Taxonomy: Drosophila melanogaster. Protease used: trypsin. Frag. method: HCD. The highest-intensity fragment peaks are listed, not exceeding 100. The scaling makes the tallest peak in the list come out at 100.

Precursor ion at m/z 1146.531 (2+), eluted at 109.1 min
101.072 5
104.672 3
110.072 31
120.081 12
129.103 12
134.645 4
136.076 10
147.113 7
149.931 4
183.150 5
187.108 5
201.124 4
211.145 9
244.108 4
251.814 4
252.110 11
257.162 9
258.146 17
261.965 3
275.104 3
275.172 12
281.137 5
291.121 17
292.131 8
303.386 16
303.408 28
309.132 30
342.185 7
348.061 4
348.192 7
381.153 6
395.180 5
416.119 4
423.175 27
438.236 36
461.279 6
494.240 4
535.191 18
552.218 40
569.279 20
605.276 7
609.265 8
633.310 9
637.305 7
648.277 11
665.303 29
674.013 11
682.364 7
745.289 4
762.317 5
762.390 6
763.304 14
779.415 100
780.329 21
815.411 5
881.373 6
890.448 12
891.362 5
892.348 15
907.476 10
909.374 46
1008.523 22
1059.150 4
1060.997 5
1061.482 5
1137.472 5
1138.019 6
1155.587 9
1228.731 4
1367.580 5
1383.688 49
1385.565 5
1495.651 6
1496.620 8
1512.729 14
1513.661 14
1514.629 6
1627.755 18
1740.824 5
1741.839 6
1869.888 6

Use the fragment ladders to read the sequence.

The precursor ion at m/z 1146.531 carries charge 2+, so its neutral mass is 2291.047 Da.

y series read C-terminus first; origin at water plus a proton (19.018):
y1 147.113: +128.095 = K
y2 275.172: +128.059 = Q
y3 438.236: +163.064 = Y
y4 569.279: +131.043 = M
y5 682.364: +113.085 = L/I
y6 779.415: +97.051 = P
y7 907.476: +128.061 = Q
y8 1008.523: +101.047 = T
y9 1155.587: +147.064 = F
y11 1383.688: +228.101 = a gap that may be D + L/I, or E + V, or M + P, or N + N (this step gives no order)
y12 1512.729: +129.041 = E
y13 1627.755: +115.026 = D
y15 1869.888: +242.133 = a gap that may be E + L/I, or K + N (this step gives no order)
From the final y ion to the full peptide (MH+): 422.17 = an unassigned stretch

In the b series, reading runs from the N-terminus and begins at a proton (1.007):
b(n) 309.132: +308.125 = an unassigned stretch
b(n) 423.175: +114.043 = N
b(n) 552.218: +129.043 = E
b(n) 665.303: +113.085 = L/I
b(n) 780.329: +115.026 = D
b(n) 909.374: +129.045 = E
b(n) 1137.472: +228.098 = a gap that may be D + L/I, or E + V, or M + P, or N + N (this step gives no order)

Together the steps give <308.125>NELDE<228.098>FTQPLMYQK, with each open stretch written as its mass. L = Leu or Ile.

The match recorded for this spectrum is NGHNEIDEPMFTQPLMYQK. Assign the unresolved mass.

- NGH: calculated 308.123, observed 308.125
- PM: calculated 228.093, observed 228.098
Total: 2291.035 Da calculated, 2291.047 Da from the precursor.

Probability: 99%
Peak annotations: 101.072 is imm. Q, 110.072 is imm. H, 120.081 is imm. F, 129.103 is y1-H2O, 136.076 is imm. Y, 147.113 is y1, 183.150 is internal PL-CO, 211.145 is internal PL, 252.110 is internal HN, 257.162 is y2-H2O, 258.146 is y2-NH3, 275.172 is y2, 281.137 is a3, 291.121 is b3-H2O, 292.131 is internal YQ, 309.132 is b3, 342.185 is internal PLM, 381.153 is internal HNE, 395.180 is a4, 423.175 is b4, 438.236 is y3, 494.240 is internal HNEI, 535.191 is b5-NH3, 552.218 is b5, 569.279 is y4, 605.276 is internal PMFTQ, 633.310 is internal PLMYQ, 637.305 is a6, 648.277 is b6-NH3, 665.303 is b6, 682.364 is y5, 762.317 is b7-H2O, 762.390 is y6-NH3, 763.304 is b7-NH3, 779.415 is y6, 780.329 is b7, 881.373 is a8, 890.448 is y7-NH3, 891.362 is b8-H2O, 892.348 is b8-NH3, 907.476 is y7, 909.374 is b8, 1008.523 is y8, 1060.997 is y17++, 1137.472 is b10, 1138.019 is parent-NH3++, 1155.587 is y9, 1367.580 is b12-H2O, 1383.688 is y11, 1496.620 is b13-NH3, 1512.729 is y12, 1627.755 is y13, 1869.888 is y15